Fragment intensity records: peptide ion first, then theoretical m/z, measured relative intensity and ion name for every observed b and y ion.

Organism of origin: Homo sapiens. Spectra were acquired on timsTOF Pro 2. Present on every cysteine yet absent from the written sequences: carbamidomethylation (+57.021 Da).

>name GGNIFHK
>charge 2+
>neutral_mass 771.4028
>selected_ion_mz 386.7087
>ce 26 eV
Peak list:
(229.09,25) = b3+
(284.17,22) = y2+
(342.18,100) = b4+
(431.24,72) = y3+
(544.32,61) = y4+
(626.30,61) = b6+
(658.37,53) = y5+

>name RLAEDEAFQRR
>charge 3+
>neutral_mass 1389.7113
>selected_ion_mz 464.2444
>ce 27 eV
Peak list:
(293.15,44) = b5++
(339.20,60) = y5++
(403.72,78) = y6++
(459.28,70) = y3+
(461.23,25) = y7++
(470.27,52) = b4+
(561.27,100) = y9++
(585.30,88) = b5+
(606.35,41) = y4+
(617.81,31) = y10++
(677.38,24) = y5+
(714.34,22) = b6+
(785.38,33) = b7+
(932.45,11) = b8+
(1060.51,31) = b9+

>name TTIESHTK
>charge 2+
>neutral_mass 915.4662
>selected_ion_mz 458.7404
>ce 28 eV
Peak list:
(385.22,86) = y3+
(472.25,48) = y4+
(601.29,43) = y5+
(714.38,100) = y6+
(770.37,18) = b7+
(815.43,80) = y7+

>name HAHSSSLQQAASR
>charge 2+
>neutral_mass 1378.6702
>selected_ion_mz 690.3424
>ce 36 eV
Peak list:
(209.10,71) = b2+
(333.19,51) = y3+
(346.16,48) = b3+
(520.23,49) = b5+
(532.28,39) = y5+
(607.26,73) = b6+
(660.34,43) = y6+
(720.34,20) = b7+
(773.43,13) = y7+
(848.40,25) = b8+
(860.46,12) = y8+
(947.49,54) = y9+
(1034.52,38) = y10+
(1118.53,13) = b11+
(1171.58,100) = y11+
(1205.57,29) = b12+
(1242.62,43) = y12+

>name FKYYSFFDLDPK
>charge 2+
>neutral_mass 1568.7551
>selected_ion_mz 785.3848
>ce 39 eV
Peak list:
(244.17,83) = y2+
(276.17,19) = b2+
(359.19,38) = y3+
(439.23,54) = b3+
(472.28,46) = y4+
(587.30,22) = y5+
(602.30,8) = b4+
(689.33,43) = b5+
(734.37,39) = y6+
(836.40,23) = b6+
(881.44,17) = y7+
(968.47,19) = y8+
(983.47,19) = b7+
(1098.49,13) = b8+
(1131.54,52) = y9+
(1211.58,7) = b9+
(1294.60,100) = y10+
(1326.60,32) = b10+

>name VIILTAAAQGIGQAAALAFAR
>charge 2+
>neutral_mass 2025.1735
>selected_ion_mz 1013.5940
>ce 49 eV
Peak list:
(326.24,52) = b3+
(393.22,58) = y3+
(439.33,81) = b4+
(464.26,79) = y4+
(540.38,44) = b5+
(577.35,62) = y5+
(611.41,50) = b6+
(648.38,53) = y6+
(682.45,13) = b7+
(719.42,11) = y7+
(753.49,63) = b8+
(790.46,23) = y8+
(881.55,10) = b9+
(918.52,55) = y9+
(938.57,48) = b10+
(975.54,87) = y10+
(1051.65,10) = b11+
(1088.62,38) = y11+
(1145.64,91) = y12+
(1273.70,100) = y13+
(1307.77,34) = b14+
(1344.74,11) = y14+
(1415.78,25) = y15+
(1486.81,11) = y16+
(1587.86,51) = y17+

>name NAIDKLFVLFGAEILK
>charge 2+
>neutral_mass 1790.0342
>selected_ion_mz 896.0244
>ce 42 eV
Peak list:
(260.20,94) = y2+
(299.17,92) = b3+
(373.28,100) = y3+
(414.20,56) = b4+
(502.32,11) = y4+
(542.29,79) = b5+
(573.36,26) = y5+
(630.38,32) = y6+
(655.38,44) = b6+
(777.45,38) = y7+
(802.45,30) = b7+
(890.53,20) = y8+
(901.51,67) = b8+
(989.60,40) = y9+
(1014.60,14) = b9+
(1136.67,46) = y10+
(1161.67,10) = b10+
(1249.76,10) = y11+
(1289.73,43) = b12+
(1418.77,22) = b13+
(1492.88,10) = y13+
(1531.85,42) = b14+
(1605.96,27) = y14+

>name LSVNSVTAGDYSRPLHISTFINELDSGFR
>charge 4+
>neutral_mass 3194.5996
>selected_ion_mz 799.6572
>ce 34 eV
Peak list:
(466.24,28) = y4+
(581.27,12) = y5+
(649.82,100) = y11++
(694.35,30) = y6+
(749.88,61) = y13++
(937.44,11) = y8+
(1000.02,38) = b19++
(1045.04,54) = y18++
(1298.64,50) = y23++
(1385.67,11) = y12+